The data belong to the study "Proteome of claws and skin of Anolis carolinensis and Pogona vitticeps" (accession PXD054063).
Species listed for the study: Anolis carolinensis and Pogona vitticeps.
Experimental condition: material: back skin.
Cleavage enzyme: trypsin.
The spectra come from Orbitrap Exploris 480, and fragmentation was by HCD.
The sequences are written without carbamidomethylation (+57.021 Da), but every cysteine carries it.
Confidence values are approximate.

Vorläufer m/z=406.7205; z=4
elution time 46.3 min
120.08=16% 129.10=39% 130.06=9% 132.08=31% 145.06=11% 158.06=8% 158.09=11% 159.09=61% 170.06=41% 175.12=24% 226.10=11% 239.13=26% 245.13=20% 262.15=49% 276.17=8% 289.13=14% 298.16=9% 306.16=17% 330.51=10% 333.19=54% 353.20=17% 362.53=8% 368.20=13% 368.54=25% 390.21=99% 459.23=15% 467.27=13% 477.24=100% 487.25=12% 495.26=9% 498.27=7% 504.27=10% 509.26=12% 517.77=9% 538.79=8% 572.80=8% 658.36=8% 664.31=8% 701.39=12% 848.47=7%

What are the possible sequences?
WFKDSKELLSGASR - 99%

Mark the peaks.
y5 at 477.24 | y4 at 390.21 | immonium W at 159.09 | y3 at 333.19 | y2 at 262.15 | y5^2 at 239.13 | y1 at 175.12 | y2-NH3 at 245.13 | a2 at 306.16 | immonium F at 120.08 | y5-H2O at 459.23 | b8-NH3^2 at 509.26 | y1-NH3 at 158.09 | SG internal at 145.06 | b8^2 at 517.77 | b5 at 664.31 | y11-H2O^2 at 572.80